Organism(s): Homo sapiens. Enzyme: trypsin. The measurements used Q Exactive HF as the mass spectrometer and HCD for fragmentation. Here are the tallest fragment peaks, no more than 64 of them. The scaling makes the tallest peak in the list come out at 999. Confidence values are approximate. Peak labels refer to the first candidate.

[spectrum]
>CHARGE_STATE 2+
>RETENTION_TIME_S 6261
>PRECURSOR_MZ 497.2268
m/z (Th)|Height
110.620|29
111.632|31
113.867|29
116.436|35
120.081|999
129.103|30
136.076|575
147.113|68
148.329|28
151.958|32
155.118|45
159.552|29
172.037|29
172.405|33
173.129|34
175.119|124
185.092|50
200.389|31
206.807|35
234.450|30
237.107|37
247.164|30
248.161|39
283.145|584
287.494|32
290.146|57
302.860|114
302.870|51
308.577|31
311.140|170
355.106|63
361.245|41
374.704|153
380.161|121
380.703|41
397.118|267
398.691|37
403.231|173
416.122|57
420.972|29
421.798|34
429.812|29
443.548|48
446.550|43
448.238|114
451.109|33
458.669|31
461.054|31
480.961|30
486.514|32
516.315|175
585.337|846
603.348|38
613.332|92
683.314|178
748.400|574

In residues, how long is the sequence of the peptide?
7 residues.

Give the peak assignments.
175.119 -> y1+ | 290.146 -> y2+ | 403.231 -> y3+ | 516.315 -> y4+ | 683.314 -> y5+ | 311.140 -> b2+ | 585.337 -> y5-H3PO4+ | 748.400 -> y6-H3PO4+ | 374.704 -> y6-H3PO4++ | 380.161 -> b3-H3PO4+ | 283.145 -> a2+ | 448.238 -> parent-H3PO4++ | 120.081 -> F immonium | 136.076 -> Y immonium

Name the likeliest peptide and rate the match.
FYS[+79.9663]LLDR
Conf.: 99%